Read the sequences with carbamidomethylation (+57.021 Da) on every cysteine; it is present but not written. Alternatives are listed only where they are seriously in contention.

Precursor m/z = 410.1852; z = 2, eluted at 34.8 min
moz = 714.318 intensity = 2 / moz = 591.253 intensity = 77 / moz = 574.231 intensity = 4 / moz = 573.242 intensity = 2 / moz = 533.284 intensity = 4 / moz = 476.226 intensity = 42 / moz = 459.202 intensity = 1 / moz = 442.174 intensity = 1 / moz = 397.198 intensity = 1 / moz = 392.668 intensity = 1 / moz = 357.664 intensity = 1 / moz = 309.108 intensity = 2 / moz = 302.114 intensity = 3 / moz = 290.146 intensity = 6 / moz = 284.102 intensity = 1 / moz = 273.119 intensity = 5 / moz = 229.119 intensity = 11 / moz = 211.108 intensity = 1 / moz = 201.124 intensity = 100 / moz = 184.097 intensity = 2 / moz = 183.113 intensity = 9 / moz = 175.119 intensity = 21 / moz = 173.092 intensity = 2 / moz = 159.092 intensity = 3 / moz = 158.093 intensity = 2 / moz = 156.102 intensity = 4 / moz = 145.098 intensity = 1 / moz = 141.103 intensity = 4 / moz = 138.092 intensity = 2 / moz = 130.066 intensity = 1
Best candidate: DLDWDR [strong, 95%]
Molecular formula: C35H50N10O13
Precursor error: -0.0 ppm
Bonds covered: 4 of 5
From protein: RIB43A-like with coiled-coils protein 2 (RIBC2, Q9H4K1)
Location: 311-316
Taxon: Homo sapiens
Order taken from the database: D1-L2
Peak annotations:
158.093 y1-NH3
159.092 immonium W
175.119 y1
201.124 a2
211.108 b2-H2O
229.119 b2
273.119 y2-NH3
290.146 y2
302.114 int(DW)
459.202 y3-NH3
476.226 y3
573.242 y4-H2O
574.231 y4-NH3
591.253 y4

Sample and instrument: Species: Homo sapiens. Digestion protease: trypsin. Acquired with HCD fragmentation.